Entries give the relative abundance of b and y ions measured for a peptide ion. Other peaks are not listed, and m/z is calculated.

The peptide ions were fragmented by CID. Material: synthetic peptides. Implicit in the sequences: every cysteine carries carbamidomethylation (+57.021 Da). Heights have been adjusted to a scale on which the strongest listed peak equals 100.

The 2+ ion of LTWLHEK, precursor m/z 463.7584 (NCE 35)
147.113 [2] = y1
215.139 [20] = b2
263.653 [1] = y4^2+
276.155 [6] = y2
356.692 [23] = y5^2+
390.706 [1] = b6^2+
401.218 [4] = b3
407.216 [19] = y6^2+
413.214 [15] = y3
514.302 [2] = b4
526.298 [17] = y4
651.361 [9] = b5
712.378 [100] = y5
780.404 [7] = b6
813.425 [16] = y6

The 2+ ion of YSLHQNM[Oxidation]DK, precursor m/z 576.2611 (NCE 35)
251.103 [27] = b2
251.126 [27] = b4^2+
262.113 [16] = y4^2+
262.140 [16] = y2
364.187 [1] = b3
394.671 [100] = y6^2+
409.175 [11] = y3
451.213 [86] = y7^2+
494.729 [53] = y8^2+
501.246 [83] = b4
503.208 [11] = b8^2+
523.218 [73] = y4
629.304 [53] = b5
651.277 [77] = y5
743.347 [16] = b6
788.336 [99] = y6
890.383 [11] = b7
901.420 [17] = y7
988.452 [9] = y8
1005.409 [38] = b8

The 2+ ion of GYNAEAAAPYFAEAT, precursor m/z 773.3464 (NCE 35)
221.092 [1] = b2
320.145 [1] = y3
335.135 [1] = b3
391.182 [1] = y4
406.172 [2] = b4
535.215 [8] = b5
538.251 [7] = y5
606.252 [9] = b6
677.289 [50] = b7
701.314 [1] = y6
748.326 [87] = b8
798.367 [100] = y7
845.379 [1] = b9
869.404 [72] = y8
940.441 [11] = y9
1008.442 [6] = b10
1011.478 [17] = y10
1140.521 [3] = y11
1155.510 [4] = b11
1211.558 [1] = y12
1226.548 [2] = b12
1325.601 [1] = y13
1355.590 [5] = b13
1426.627 [1] = b14

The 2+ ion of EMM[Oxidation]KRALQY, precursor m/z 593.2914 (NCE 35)
182.081 [7] = y1
261.090 [5] = b2
310.140 [24] = y2
382.183 [4] = b6^2+
408.126 [6] = b3
423.224 [6] = y3
438.725 [9] = b7^2+
463.250 [35] = y7^2+
494.261 [97] = y4
502.754 [100] = b8^2+
528.770 [86] = y8^2+
536.221 [7] = b4
650.362 [32] = y5
692.322 [16] = b5
763.359 [10] = b6
778.457 [27] = y6
876.443 [64] = b7
925.492 [11] = y7
1004.502 [4] = b8
1056.533 [3] = y8

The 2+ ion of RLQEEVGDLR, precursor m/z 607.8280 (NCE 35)
175.119 [1] = y1
270.192 [1] = b2
280.164 [1] = y5^2+
288.203 [66] = y2
378.206 [1] = b6^2+
398.251 [1] = b3
403.230 [1] = y3
409.206 [1] = y7^2+
460.251 [1] = y4
464.230 [1] = b8^2+
473.235 [1] = y8^2+
520.772 [1] = b9^2+
527.294 [3] = b4
529.777 [1] = y9^2+
559.320 [3] = y5
656.336 [4] = b5
688.362 [2] = y6
755.405 [1] = b6
812.426 [1] = b7
817.405 [1] = y7
927.453 [100] = b8
945.464 [1] = y8
1040.537 [2] = b9
1058.548 [1] = y9

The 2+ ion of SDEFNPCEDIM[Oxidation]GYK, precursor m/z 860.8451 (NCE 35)
310.176 [1] = y2
332.109 [5] = b3
367.198 [3] = y3
436.197 [1] = y7^2+
479.177 [5] = b4
514.233 [5] = y4
516.212 [1] = y8^2+
564.739 [7] = y9^2+
593.220 [17] = b5
621.760 [4] = y10^2+
627.317 [2] = y5
690.273 [2] = b6
695.294 [4] = y11^2+
742.344 [10] = y6
759.816 [4] = y12^2+
850.304 [1] = b7
871.387 [3] = y7
979.346 [4] = b8
1031.417 [3] = y8
1094.373 [2] = b9
1128.470 [100] = y9
1207.457 [3] = b10
1242.513 [21] = y10
1354.493 [4] = b11
1389.581 [3] = y11
1411.514 [1] = b12
1574.577 [6] = b13

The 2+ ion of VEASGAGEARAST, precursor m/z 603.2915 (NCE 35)
207.098 [3] = y2
229.118 [27] = b2
278.135 [2] = y3
300.155 [14] = b3
346.172 [1] = y7^2+
387.187 [9] = b4
410.201 [2] = y9^2+
434.236 [21] = y4
444.209 [8] = b5
453.717 [2] = y10^2+
464.728 [5] = b10^2+
489.236 [27] = y11^2+
500.246 [22] = b11^2+
505.273 [40] = y5
515.246 [28] = b6
543.762 [100] = b12^2+
553.757 [9] = y12^2+
572.267 [20] = b7
634.315 [16] = y6
691.337 [96] = y7
701.310 [18] = b8
762.374 [24] = y8
772.347 [12] = b9
819.396 [48] = y9
906.428 [49] = y10
928.448 [26] = b10
977.465 [67] = y11
999.485 [28] = b11
1086.517 [4] = b12
1106.507 [2] = y12

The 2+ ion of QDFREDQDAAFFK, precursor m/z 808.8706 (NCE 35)
244.093 [1] = b2
294.181 [6] = y2
391.161 [1] = b3
396.170 [1] = b6^2+
441.250 [7] = y3
460.199 [1] = b7^2+
471.222 [1] = y8^2+
512.287 [3] = y4
517.712 [1] = b8^2+
535.743 [1] = y9^2+
547.262 [1] = b4
553.231 [3] = b9^2+
583.324 [25] = y5
588.749 [5] = b10^2+
613.794 [1] = y10^2+
662.284 [2] = b11^2+
676.305 [2] = b5
687.328 [100] = y11^2+
698.351 [2] = y6
735.818 [2] = b12^2+
744.841 [2] = y12^2+
791.332 [32] = b6
826.409 [8] = y7
919.390 [2] = b7
941.436 [2] = y8
1034.417 [20] = b8
1070.479 [2] = y9
1105.454 [3] = b9
1176.492 [9] = b10
1226.580 [1] = y10
1323.560 [10] = b11
1373.648 [1] = y11
1470.628 [4] = b12
1488.675 [1] = y12

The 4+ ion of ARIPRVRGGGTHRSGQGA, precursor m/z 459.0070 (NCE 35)
147.076 [7] = y2
171.118 [1] = b3^2+
228.146 [3] = b2
238.121 [1] = y7^3+
271.804 [1] = y8^3+
275.135 [1] = y3
283.856 [5] = b7^3+
288.148 [1] = y6^2+
290.811 [1] = y9^3+
297.695 [8] = b5^2+
302.863 [2] = b8^3+
309.818 [1] = y10^3+
321.870 [2] = b9^3+
340.877 [8] = b10^3+
341.230 [8] = b3
347.230 [6] = b6^2+
356.678 [5] = y7^2+
374.560 [5] = b11^3+
407.202 [7] = y8^2+
413.882 [7] = y13^3+
419.188 [7] = y5
420.246 [13] = b12^3+
435.712 [11] = y9^2+
453.791 [8] = b8^2+
472.280 [10] = b13^3+
482.302 [1] = b9^2+
492.734 [6] = y11^2+
498.266 [4] = y15^3+
501.291 [8] = b14^3+
520.298 [41] = b15^3+
535.961 [16] = y16^3+
562.984 [100] = b16^3+
570.784 [30] = y12^2+
575.290 [10] = y6
581.991 [50] = b17^3+
587.995 [23] = y17^3+
594.383 [11] = b5
620.319 [11] = y13^2+
629.866 [4] = b12^2+
693.452 [1] = b6
698.369 [1] = y14^2+
712.349 [5] = y7
746.896 [1] = y15^2+
751.432 [1] = b14^2+
779.943 [1] = b15^2+
803.438 [1] = y16^2+
813.396 [1] = y8
843.972 [1] = b16^2+
849.553 [1] = b7
870.418 [1] = y9
872.483 [1] = b17^2+
881.488 [1] = y17^2+
927.439 [1] = y10
963.596 [1] = b9
984.461 [1] = y11

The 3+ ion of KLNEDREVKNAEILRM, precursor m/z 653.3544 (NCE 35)
210.125 [1] = y3^2+
242.186 [3] = b2
243.140 [1] = b4^2+
306.159 [2] = y2
331.189 [1] = y5^2+
356.229 [2] = b3
378.704 [1] = b6^2+
419.243 [6] = y3
443.225 [4] = b7^2+
485.272 [3] = b4
487.776 [9] = y8^2+
492.759 [8] = b8^2+
532.328 [18] = y4
537.310 [19] = y9^2+
556.807 [39] = b9^2+
600.299 [12] = b5
613.828 [8] = b10^2+
661.370 [16] = y5
679.882 [40] = y11^2+
713.868 [12] = b12^2+
732.407 [24] = y6
737.396 [24] = y12^2+
756.400 [2] = b6
770.410 [8] = b13^2+
801.917 [6] = y13^2+
826.952 [4] = b14^2+
846.450 [46] = y7
858.939 [100] = y14^2+
885.442 [12] = b7
905.003 [2] = b15^2+
915.481 [96] = y15^2+
974.545 [5] = y8
984.511 [12] = b8
1073.614 [2] = y9
1112.606 [3] = b9
1202.656 [1] = y10
1226.649 [1] = b10
1297.686 [1] = b11
1358.757 [1] = y11
1426.729 [1] = b12

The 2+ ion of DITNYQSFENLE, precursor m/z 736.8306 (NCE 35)
229.118 [6] = b2
261.145 [10] = y2
330.166 [8] = b3
375.187 [16] = y3
444.209 [10] = b4
504.230 [31] = y4
607.272 [100] = b5
651.298 [31] = y5
738.330 [1] = y6
822.363 [22] = b7
866.389 [71] = y7
969.431 [31] = b8
1029.452 [17] = y8
1098.474 [28] = b9
1143.495 [11] = y9
1212.517 [28] = b10
1244.543 [3] = y10
1325.601 [25] = b11
1357.627 [1] = y11

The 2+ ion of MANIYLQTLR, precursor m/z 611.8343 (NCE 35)
175.119 [2] = y1
203.085 [3] = b2
288.203 [5] = y2
317.128 [21] = b3
389.251 [16] = y3
397.232 [1] = y6^2+
430.212 [22] = b4
453.774 [1] = y7^2+
510.795 [10] = y8^2+
517.309 [27] = y4
546.314 [2] = y9^2+
593.275 [18] = b5
630.393 [37] = y5
706.359 [10] = b6
793.457 [100] = y6
834.418 [6] = b7
906.541 [12] = y7
935.466 [3] = b8
1020.584 [13] = y8
1048.550 [3] = b9
1091.621 [3] = y9

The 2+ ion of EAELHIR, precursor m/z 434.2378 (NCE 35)
175.119 [1] = y1
201.087 [1] = b2
269.677 [1] = y4^2+
288.203 [2] = y2
330.130 [1] = b3
334.198 [1] = y5^2+
347.182 [1] = b6^2+
369.716 [1] = y6^2+
425.262 [100] = y3
443.214 [1] = b4
538.346 [1] = y4
580.273 [1] = b5
667.389 [2] = y5
693.357 [1] = b6
738.426 [1] = y6